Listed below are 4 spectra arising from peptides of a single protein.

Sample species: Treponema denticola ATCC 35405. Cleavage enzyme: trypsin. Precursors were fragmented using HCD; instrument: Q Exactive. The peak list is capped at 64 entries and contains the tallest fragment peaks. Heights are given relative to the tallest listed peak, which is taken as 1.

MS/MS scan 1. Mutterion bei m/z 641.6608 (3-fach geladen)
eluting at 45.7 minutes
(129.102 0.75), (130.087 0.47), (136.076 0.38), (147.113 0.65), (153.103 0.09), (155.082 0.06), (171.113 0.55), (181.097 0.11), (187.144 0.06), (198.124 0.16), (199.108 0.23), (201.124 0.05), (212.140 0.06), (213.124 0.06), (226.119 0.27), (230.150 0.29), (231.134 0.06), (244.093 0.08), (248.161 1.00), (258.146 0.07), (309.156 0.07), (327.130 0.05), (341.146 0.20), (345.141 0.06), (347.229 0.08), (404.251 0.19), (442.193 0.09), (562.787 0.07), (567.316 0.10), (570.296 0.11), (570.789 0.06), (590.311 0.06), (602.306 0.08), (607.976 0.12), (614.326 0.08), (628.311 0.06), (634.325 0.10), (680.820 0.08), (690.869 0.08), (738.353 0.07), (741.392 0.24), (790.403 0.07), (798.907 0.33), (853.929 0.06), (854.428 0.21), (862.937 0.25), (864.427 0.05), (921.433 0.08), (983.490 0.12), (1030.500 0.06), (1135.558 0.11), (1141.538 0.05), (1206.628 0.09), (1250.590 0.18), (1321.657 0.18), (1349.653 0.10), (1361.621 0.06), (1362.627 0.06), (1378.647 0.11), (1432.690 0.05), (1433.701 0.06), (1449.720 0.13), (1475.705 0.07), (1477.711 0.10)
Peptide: TPQDTIQRPTSMYGVTK
Match probability: 99%
Assigned peaks:
129.102,y1-H2O
130.087,y1-NH3
136.076,imm Y
147.113,y1
171.113,a2
181.097,b2-H2O
198.124,internal-PQ-CO
199.108,b2
201.124,internal-VT
226.119,internal-PQ
230.150,y2-H2O
231.134,y2-NH3
244.093,internal-QD
248.161,y2
258.146,internal-GVT
309.156,b3-H2O
327.130,internal-QDT-H2O
341.146,internal-PQD
345.141,internal-QDT
347.229,y3
404.251,y4
442.193,b4
567.316,y5
570.296,y10++
607.976,y16+++
634.325,y11++
690.869,y12++
741.392,y13++
798.907,y14++
853.929,y15-H2O++
854.428,y15-NH3++
862.937,y15++
983.490,y9

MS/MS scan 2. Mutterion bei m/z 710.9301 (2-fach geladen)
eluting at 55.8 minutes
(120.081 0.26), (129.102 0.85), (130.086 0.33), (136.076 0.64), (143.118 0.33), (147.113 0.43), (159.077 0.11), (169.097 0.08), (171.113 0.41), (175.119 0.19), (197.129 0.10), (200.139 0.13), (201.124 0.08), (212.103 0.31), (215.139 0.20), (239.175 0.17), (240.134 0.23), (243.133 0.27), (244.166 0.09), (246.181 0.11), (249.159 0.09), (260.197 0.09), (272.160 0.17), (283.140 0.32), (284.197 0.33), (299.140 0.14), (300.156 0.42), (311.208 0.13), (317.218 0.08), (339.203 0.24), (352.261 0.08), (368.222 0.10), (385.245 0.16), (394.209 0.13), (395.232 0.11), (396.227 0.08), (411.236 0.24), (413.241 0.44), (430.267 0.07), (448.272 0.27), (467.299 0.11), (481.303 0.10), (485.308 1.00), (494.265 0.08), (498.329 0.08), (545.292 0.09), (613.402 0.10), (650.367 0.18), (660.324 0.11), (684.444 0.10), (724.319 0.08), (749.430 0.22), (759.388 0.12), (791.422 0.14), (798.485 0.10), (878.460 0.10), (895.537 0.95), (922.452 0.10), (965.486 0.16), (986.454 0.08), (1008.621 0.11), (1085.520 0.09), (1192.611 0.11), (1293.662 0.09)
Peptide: LGIELPNAKPAAVK
Match probability: 99%
Assigned peaks:
129.102,y1-H2O
130.086,y1-NH3
143.118,a2
147.113,y1
171.113,b2
240.134,internal-PAA
246.181,y2
283.140,internal-PNA
284.197,b3
300.156,internal-GIE
317.218,y3
339.203,internal-PAAV
385.245,a4
395.232,b4-H2O
396.227,internal-LPNA
411.236,internal-PNAK
413.241,b4
448.272,y9++
485.308,y5
613.402,y6
684.444,y7
798.485,y8
895.537,y9
1008.621,y10
Likely also present: TGIYYVDDSM(ox)IK (2+), giving b2 159.077, y2 260.197, b3 272.160, y4 494.265, y6 724.319, y8 986.454

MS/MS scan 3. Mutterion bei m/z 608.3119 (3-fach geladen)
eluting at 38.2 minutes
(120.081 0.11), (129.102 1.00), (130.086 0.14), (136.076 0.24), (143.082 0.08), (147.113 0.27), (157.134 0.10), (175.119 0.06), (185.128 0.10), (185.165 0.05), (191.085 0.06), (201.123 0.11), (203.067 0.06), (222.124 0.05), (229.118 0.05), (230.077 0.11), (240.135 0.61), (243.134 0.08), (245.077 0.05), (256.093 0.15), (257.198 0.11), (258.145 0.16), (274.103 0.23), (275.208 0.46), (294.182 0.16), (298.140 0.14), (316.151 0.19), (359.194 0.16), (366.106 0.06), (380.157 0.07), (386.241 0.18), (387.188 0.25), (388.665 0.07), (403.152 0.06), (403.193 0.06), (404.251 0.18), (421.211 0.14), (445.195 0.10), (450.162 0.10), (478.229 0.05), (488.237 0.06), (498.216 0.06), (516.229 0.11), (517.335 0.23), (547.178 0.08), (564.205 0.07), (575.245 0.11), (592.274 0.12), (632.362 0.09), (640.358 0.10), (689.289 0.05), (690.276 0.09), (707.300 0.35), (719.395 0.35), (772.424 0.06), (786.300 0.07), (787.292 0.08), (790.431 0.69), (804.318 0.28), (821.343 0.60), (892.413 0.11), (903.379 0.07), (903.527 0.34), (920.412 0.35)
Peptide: KEYGNDNVIASDIEKK
Match probability: 99%
Assigned peaks:
129.102,y1-H2O
130.086,y1-NH3
136.076,imm Y
147.113,y1
157.134,internal-IA-CO
185.128,internal-IA
201.123,internal-DI-CO
203.067,internal-SD
229.118,internal-DI
230.077,internal-ND
240.135,b2-H2O
243.134,internal-IE
256.093,internal-ASD-H2O
257.198,y2-H2O
258.145,b2
274.103,internal-ASD
275.208,y2
298.140,internal-SDI-H2O
316.151,internal-SDI
386.241,y3-H2O
387.188,internal-IASD
404.251,y3
421.211,b3
445.195,internal-SDIE
450.162,internal-YGND
478.229,b4
517.335,y4
575.245,b5-NH3
592.274,b5
632.362,y5
689.289,b6-H2O
690.276,b6-NH3
707.300,b6
719.395,y6
772.424,y7-H2O
790.431,y7
804.318,b7-NH3
821.343,b7
892.413,a8
903.379,b8-NH3
920.412,b8

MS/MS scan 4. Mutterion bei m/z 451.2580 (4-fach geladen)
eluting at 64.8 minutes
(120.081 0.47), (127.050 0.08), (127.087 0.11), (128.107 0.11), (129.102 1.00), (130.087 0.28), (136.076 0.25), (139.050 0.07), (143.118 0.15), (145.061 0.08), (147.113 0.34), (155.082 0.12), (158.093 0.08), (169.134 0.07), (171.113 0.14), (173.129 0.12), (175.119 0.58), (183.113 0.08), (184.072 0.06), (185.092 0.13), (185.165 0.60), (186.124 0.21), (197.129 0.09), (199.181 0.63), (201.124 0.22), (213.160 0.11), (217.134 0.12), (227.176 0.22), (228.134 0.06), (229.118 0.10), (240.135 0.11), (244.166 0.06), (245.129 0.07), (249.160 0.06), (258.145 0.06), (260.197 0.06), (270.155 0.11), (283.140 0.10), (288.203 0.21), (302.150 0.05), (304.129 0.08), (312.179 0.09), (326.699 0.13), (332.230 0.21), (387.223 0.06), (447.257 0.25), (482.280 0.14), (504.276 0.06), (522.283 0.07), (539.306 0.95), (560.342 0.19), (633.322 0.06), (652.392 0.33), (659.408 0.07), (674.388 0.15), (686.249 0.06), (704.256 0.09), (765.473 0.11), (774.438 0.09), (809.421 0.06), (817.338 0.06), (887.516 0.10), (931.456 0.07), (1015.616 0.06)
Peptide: VIGSGPFEKLDVLDGKK
Match probability: 99%
Assigned peaks:
120.081,imm F
129.102,y1-H2O
130.087,y1-NH3
147.113,y1
185.165,a2
213.160,b2
240.135,internal-IGS-H2O
258.145,internal-IGS
302.150,internal-GPF
332.230,y3
447.257,y4
560.342,y5
659.408,y6
774.438,y7
887.516,y8
1015.616,y9

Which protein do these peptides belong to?
NAD-dependent epimerase/dehydratase domain-containing protein (TDE_2401, Q73JL7).

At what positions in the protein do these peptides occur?
KEYGNDNVIASDIEKK (25-40), VIGSGPFEKLDVLDGKK (45-61), TPQDTIQRPTSMYGVTK (132-148), LGIELPNAKPAAVK (317-330).

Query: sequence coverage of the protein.
17% coverage, from 64 of 378 residues.